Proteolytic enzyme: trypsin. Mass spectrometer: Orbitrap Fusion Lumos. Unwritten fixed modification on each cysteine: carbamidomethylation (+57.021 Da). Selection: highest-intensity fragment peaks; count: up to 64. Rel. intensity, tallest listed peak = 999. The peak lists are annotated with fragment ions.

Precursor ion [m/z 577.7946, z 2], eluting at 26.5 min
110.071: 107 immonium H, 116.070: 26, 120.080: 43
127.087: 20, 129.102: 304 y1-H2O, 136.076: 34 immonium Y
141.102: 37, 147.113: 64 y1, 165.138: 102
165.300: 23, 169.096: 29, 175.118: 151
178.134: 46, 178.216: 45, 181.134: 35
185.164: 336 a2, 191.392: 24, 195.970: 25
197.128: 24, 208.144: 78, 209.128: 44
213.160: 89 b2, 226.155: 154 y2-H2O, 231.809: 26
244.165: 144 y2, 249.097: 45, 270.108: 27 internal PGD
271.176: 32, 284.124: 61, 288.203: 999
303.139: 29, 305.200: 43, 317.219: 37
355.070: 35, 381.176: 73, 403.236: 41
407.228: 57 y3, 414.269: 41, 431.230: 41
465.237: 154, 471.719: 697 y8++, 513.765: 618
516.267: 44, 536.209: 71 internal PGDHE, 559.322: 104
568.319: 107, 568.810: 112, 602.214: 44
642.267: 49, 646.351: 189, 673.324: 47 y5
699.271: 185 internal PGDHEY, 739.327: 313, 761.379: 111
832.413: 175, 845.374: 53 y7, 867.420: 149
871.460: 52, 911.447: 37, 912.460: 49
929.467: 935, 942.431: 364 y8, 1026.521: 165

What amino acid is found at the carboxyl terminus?
K = lysine.

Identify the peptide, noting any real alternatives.
VLPGDHEYPK
Assignment confidence: 99%

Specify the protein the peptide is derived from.
Trafficking protein particle complex subunit 11 (TRAPPC11, Q7Z392), residues 55 to 64.

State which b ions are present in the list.
b2.

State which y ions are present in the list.
y1, y2, y3, y5, y7 and y8.